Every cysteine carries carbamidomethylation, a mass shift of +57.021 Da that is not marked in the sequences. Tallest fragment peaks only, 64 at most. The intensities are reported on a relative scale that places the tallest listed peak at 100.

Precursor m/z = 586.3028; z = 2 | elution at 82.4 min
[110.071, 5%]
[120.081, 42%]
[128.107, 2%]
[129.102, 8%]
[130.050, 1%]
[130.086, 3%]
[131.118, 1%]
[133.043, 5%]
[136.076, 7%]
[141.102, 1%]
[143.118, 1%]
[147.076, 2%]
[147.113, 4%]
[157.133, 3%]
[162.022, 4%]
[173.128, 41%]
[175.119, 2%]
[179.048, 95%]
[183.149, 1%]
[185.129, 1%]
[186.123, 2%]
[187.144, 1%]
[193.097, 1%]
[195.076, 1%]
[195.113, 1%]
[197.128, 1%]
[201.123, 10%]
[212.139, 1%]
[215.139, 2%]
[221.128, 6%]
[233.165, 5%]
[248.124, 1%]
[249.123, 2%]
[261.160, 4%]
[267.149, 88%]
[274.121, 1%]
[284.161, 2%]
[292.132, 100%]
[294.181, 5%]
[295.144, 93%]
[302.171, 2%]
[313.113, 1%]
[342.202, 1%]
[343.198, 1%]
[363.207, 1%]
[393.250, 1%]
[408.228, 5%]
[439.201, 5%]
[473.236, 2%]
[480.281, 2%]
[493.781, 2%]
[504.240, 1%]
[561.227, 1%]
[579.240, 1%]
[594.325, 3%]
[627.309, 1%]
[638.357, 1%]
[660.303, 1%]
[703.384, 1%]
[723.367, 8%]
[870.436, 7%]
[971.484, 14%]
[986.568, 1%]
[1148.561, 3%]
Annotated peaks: y1 = 147.113; y2 = 294.181; y3 = 393.250; y4 = 480.281; y5 = 594.325; y6 = 723.367; y7 = 870.436; y8 = 971.484; b2 = 201.123; b3 = 302.171; y1-H2O = 129.102; y1-NH3 = 130.086; b3-H2O = 284.161; a2 = 173.128; imm F = 120.081
Shortlist: {"SITFENSVFK": "almost certain, 99%"}
Modifications: none
Calculated monoisotopic mass: 1170.5921 Da
Error: -0.9 ppm
Intensity explained: 24%
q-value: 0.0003
Source protein: Synaptic vesicle glycoprotein 2C (SV2C, E1BLJ9)
Position in protein: 507-516
Protein's organism: Bos taurus

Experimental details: Material from Bos taurus was analysed. Rod outer segments in LiP buffer, calmodulin titration, 5 min proteinase K or water, boiled, deoxycholate, TCEP/iodoacetamide, trypsin/Lys-C, C18 cleanup; Easy-nLC 1200 C18 120 min gradient, Orbitrap Exploris 480, 41-window DIA; pooled DDA for library. The sample: material: rod outer segment membranes. Protease for the digest: trypsin. Setup: Orbitrap Exploris 480, HCD.